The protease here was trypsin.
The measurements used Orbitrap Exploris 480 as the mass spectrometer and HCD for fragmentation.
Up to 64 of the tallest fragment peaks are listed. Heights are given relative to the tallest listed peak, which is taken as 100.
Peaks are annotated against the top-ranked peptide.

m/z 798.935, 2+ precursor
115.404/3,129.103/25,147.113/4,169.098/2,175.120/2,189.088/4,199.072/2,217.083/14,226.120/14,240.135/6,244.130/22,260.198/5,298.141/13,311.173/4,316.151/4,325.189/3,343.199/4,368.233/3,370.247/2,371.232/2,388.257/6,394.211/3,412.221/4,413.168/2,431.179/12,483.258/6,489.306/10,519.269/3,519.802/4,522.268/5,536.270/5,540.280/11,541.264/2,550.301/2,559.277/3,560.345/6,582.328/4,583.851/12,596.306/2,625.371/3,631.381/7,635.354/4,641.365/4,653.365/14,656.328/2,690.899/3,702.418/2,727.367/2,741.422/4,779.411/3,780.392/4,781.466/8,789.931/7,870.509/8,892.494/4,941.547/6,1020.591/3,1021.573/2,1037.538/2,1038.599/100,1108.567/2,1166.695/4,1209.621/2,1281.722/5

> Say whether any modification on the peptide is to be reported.
None.

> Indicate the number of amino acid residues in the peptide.
The peptide is 16 residues long.

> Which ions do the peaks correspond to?
y11: 1038.599
y1-H2O: 129.103
DK internal: 244.130
b2: 217.083
b3-H2O: 298.141
y12++: 583.851
b4: 431.179
PAAATQ internal: 540.280
y4: 489.306
y8-H2O: 781.466
y9: 870.509
y6: 631.381
prec-H2O++: 789.931
y10: 941.547
y5: 560.345
y3: 388.257
PAA internal: 240.135
y13: 1281.722
y2: 260.198
VDK internal: 343.199
y15++: 741.422
b3: 316.151
y12: 1166.695
a2: 189.088
AAPA internal: 311.173
y13++: 641.365
DKPA internal: 412.221
b8-H2O: 780.392
y11++: 519.802
y1: 147.113
KPAA internal: 368.233
y11-H2O: 1020.591
b11++: 519.269
b5: 559.277
y14++: 690.899
b13-H2O++: 596.306
b2-H2O: 199.072
b4-H2O: 413.168
b5-H2O: 541.264
y3-NH3: 371.232
y3-H2O: 370.247
b12: 1108.567
b6: 656.328
PA internal: 169.098
b11: 1037.538
b7: 727.367
b13: 1209.621
y7: 702.418
y11-NH3: 1021.573

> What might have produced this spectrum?
DTVDKPAAPAAATQLK
Conf.: 99%

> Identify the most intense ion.
Assignment for m/z 1038.599: y11, i.e. the last 11 residues (PAAPAAATQLK), charge 1+.